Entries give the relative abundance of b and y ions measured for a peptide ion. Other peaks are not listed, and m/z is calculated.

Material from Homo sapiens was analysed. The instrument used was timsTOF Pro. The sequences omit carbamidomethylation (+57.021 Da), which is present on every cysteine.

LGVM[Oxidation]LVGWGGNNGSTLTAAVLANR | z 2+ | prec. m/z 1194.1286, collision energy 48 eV
360.199; 291 <y3>
417.217; 680 <b4>
473.283; 1000 <y4>
530.301; 592 <b5>
572.352; 738 <y5>
629.369; 660 <b6>
643.389; 97 <y6>
686.391; 515 <b7>
714.426; 398 <y7>
815.473; 631 <y8>
872.470; 233 <b8>
929.491; 505 <b9>
1029.605; 398 <y10>
1100.556; 447 <b11>
1173.659; 223 <y12>
1214.599; 388 <b12>
1458.766; 485 <y15>
1459.700; 379 <b15>
1515.787; 117 <y16>

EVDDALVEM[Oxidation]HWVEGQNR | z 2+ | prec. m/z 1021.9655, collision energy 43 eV
417.220; 452 <y3>
459.172; 539 <b4>
474.242; 250 <y4>
530.209; 423 <b5>
603.284; 414 <y5>
643.293; 260 <b6>
702.353; 490 <y6>
742.362; 471 <b7>
871.404; 96 <b8>
888.432; 1000 <y7>
1018.440; 798 <b9>
1025.491; 433 <y8>
1301.569; 96 <y10>
1341.578; 260 <b11>
1584.759; 452 <y13>

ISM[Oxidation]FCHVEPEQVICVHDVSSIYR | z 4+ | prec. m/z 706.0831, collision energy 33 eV
201.123; 185 <b2>
338.182; 177 <y2>
348.159; 485 <b3>
396.662; 692 <b6(2+)>
451.266; 100 <y3>
488.746; 654 <y8(2+)>
510.717; 646 <b8(2+)>
538.280; 300 <y9(2+)>
538.298; 669 <y4>
618.296; 815 <y10(2+)>
623.765; 362 <b10(2+)>
625.330; 1000 <y5>
655.258; 446 <b5>
674.838; 454 <y11(2+)>
687.794; 777 <b11(2+)>
724.372; 754 <y12(2+)>
724.399; 362 <y6>
737.329; 539 <b12(2+)>
788.401; 408 <y13(2+)>
792.317; 692 <b6>
839.426; 577 <y7>
852.922; 415 <y14(2+)>
891.385; 508 <b7>
901.449; 931 <y15(2+)>
965.970; 308 <y16(2+)>
976.485; 608 <y8>
1015.504; 308 <y17(2+)>
1020.428; 431 <b8>
1075.553; 285 <y9>
1084.034; 338 <y18(2+)>
1235.584; 215 <y10>
1237.583; 408 <y20(2+)>
1246.523; 423 <b10>
1348.668; 292 <y11>

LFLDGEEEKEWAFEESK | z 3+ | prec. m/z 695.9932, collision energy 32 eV
261.160; 430 <b2>
363.187; 656 <y3>
639.298; 398 <y5>
710.336; 78 <y6>
724.341; 484 <b12(2+)>
770.844; 578 <y12(2+)>
799.354; 633 <y13(2+)>
856.868; 1000 <y14(2+)>
913.410; 562 <y15(2+)>
986.944; 656 <y16(2+)>

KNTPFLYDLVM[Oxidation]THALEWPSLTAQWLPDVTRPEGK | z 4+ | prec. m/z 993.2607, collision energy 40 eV
344.193; 447 <b3>
430.230; 439 <y4>
499.767; 780 <y9(2+)>
556.309; 862 <y10(2+)>
586.331; 715 <y5>
649.349; 333 <y11(2+)>
687.378; 268 <y6>
701.398; 98 <b6>
748.896; 415 <y13(2+)>
786.447; 203 <y7>
788.895; 545 <b13(2+)>
824.414; 585 <b14(2+)>
880.956; 382 <b15(2+)>
901.474; 219 <y8>
945.477; 342 <b16(2+)>
948.005; 244 <y17(2+)>
979.488; 1000 <b8>
998.527; 667 <y9>
1038.517; 398 <b17(2+)>
1041.044; 89 <y18(2+)>
1105.566; 431 <y19(2+)>
1111.611; 398 <y10>
1130.559; 545 <b19(2+)>
1162.108; 171 <y20(2+)>
1187.101; 512 <b20(2+)>
1191.641; 171 <b10>
1197.626; 870 <y21(2+)>
1237.625; 626 <b21(2+)>
1266.156; 398 <y22(2+)>
1273.143; 106 <b22(2+)>
1297.690; 81 <y11>
1337.173; 423 <b23(2+)>
1338.676; 187 <b11>
1425.749; 89 <y12>
1430.212; 285 <b24(2+)>

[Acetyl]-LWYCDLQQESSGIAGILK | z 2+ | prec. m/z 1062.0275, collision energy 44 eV
260.197; 532 <y2>
342.181; 825 <b2>
373.281; 508 <y3>
430.302; 563 <y4>
501.340; 643 <y5>
505.245; 357 <b3>
614.424; 357 <y6>
665.275; 1000 <b4>
671.445; 421 <y7>
758.477; 730 <y8>
780.302; 667 <b5>
845.509; 95 <y9>
893.386; 302 <b6>
974.552; 468 <y10>
1021.445; 341 <b7>
1102.610; 389 <y11>
1230.669; 175 <y12>
1278.546; 357 <b9>
1343.753; 167 <y13>
1458.780; 270 <y14>

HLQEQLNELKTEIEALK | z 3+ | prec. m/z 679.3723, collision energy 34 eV
251.150; 755 <b2>
260.197; 626 <y2>
331.234; 413 <y3>
375.201; 277 <b6(2+)>
379.209; 387 <b3>
460.277; 697 <y4>
466.277; 555 <y8(2+)>
496.743; 387 <b8(2+)>
508.251; 562 <b4>
522.819; 974 <y9(2+)>
573.361; 1000 <y5>
587.340; 323 <y10(2+)>
636.310; 916 <b5>
644.361; 600 <y11(2+)>
667.857; 200 <b11(2+)>
700.903; 632 <y12(2+)>
702.403; 335 <y6>
732.378; 478 <b12(2+)>
749.394; 465 <b6>
788.920; 290 <b13(2+)>
803.451; 690 <y7>
829.454; 587 <y14(2+)>
853.441; 284 <b14(2+)>
863.437; 665 <b7>
893.483; 994 <y15(2+)>
931.546; 394 <y8>
950.025; 522 <y16(2+)>
992.480; 516 <b8>
1044.630; 135 <y9>
1105.564; 394 <b9>
1173.672; 65 <y10>
1287.715; 71 <y11>

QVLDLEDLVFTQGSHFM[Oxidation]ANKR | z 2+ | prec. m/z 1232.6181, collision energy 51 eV
228.134; 954 <b2>
303.214; 942 <y2>
417.257; 500 <y3>
456.245; 1000 <b4>
488.294; 582 <y4>
569.329; 523 <b5>
698.372; 442 <b6>
782.398; 488 <y6>
813.399; 814 <b7>
919.457; 523 <y7>
926.483; 291 <b8>
1025.551; 512 <b9>
1172.620; 128 <b10>
1191.569; 291 <y10>
1439.685; 523 <y12>

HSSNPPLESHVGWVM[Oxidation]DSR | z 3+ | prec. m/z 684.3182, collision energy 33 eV
225.098; 821 <b2>
262.151; 1000 <y2>
426.173; 241 <b4>
523.226; 491 <b5>
524.213; 89 <y4>
543.752; 768 <b10(2+)>
593.286; 696 <b11(2+)>
595.275; 679 <y10(2+)>
620.279; 571 <b6>
621.797; 366 <b12(2+)>
623.282; 268 <y5>
659.796; 661 <y11(2+)>
714.836; 214 <b13(2+)>
809.361; 89 <y6>
813.391; 438 <y14(2+)>
862.405; 554 <b8>
866.383; 643 <y7>
949.437; 98 <b9>
957.444; 366 <y17(2+)>
965.451; 402 <y8>
1102.510; 571 <y9>
1318.584; 339 <y11>

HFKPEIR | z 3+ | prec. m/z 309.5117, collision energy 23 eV
257.653; 765 <y4(2+)>
285.135; 195 <b2>
288.203; 591 <y2>
395.235; 409 <y6(2+)>
417.246; 1000 <y3>
514.298; 839 <y4>

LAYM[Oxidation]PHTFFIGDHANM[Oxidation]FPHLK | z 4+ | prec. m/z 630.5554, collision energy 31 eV
247.658; 461 <y4(2+)>
260.197; 110 <y2>
348.192; 253 <b3>
415.697; 357 <b7(2+)>
494.309; 1000 <y4>
495.227; 396 <b4>
555.779; 368 <y9(2+)>
562.765; 286 <b9(2+)>
641.377; 621 <y5>
641.803; 352 <y11(2+)>
698.346; 445 <y12(2+)>
771.880; 253 <y13(2+)>
788.412; 55 <y6>
845.414; 258 <y14(2+)>
895.938; 412 <y15(2+)>
902.455; 242 <y7>
964.467; 374 <y16(2+)>
973.492; 198 <y8>
977.455; 203 <b8>
1012.994; 291 <y17(2+)>
1013.453; 220 <b17(2+)>
1130.509; 187 <b19(2+)>
1282.600; 236 <y11>
1395.684; 302 <y12>

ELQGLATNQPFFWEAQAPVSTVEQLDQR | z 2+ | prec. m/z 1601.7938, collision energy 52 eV
303.178; 1000 <y2>
418.204; 663 <y3>
531.289; 267 <y4>
612.335; 488 <b6>
659.347; 279 <y5>
713.383; 558 <b7>
788.390; 267 <y6>
827.426; 535 <b8>
955.484; 604 <b9>
1075.538; 326 <y9>
1271.659; 302 <y11>
1342.696; 453 <y12>
1346.674; 291 <b12>

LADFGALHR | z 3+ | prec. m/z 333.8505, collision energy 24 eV
312.178; 584 <y2>
408.212; 416 <y7(2+)>
425.262; 634 <y3>
496.299; 426 <y4>
553.320; 1000 <y5>
700.389; 465 <y6>
815.416; 723 <y7>